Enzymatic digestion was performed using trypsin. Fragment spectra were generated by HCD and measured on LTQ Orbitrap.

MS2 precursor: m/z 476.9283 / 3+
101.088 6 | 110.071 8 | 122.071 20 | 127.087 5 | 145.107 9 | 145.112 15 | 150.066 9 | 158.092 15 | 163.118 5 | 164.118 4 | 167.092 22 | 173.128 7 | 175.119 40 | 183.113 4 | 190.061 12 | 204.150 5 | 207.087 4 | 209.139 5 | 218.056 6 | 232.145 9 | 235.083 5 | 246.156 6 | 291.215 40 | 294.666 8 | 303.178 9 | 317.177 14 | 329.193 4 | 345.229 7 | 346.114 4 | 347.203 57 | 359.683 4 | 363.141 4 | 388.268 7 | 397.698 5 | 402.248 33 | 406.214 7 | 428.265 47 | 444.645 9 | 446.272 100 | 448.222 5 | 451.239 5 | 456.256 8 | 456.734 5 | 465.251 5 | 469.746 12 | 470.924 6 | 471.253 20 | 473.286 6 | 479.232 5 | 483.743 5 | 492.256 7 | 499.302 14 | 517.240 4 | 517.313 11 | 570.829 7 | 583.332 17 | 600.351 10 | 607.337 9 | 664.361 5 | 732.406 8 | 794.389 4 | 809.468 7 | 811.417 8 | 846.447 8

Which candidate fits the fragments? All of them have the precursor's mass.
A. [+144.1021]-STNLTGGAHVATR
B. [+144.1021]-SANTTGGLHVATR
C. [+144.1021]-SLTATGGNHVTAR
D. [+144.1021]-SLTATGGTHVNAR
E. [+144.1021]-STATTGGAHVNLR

It's C: [+144.1021]-SLTATGGNHVTAR.

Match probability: 0.99
Marked peaks: 175.119 = y1, 246.156 = y2, 347.203 = y3, 583.332 = y5, 811.417 = y8, 406.214 = y8(2+), 456.734 = y9(2+), 232.145 = b1, 345.229 = b2, 446.272 = b3, 517.313 = b4, 732.406 = b7, 846.447 = b8, 492.256 = b9(2+), 158.092 = y1-NH3, 329.193 = y3-H2O, 794.389 = y8-NH3, 397.698 = y8-NH3(2+), 448.222 = y9-NH3(2+), 428.265 = b3-H2O, 499.302 = b4-H2O, 600.351 = b5-H2O, 483.743 = b9-NH3(2+), 204.150 = a1, 470.924 = parent-H2O(3+), 471.253 = parent-NH3(3+), 110.071 = immonium H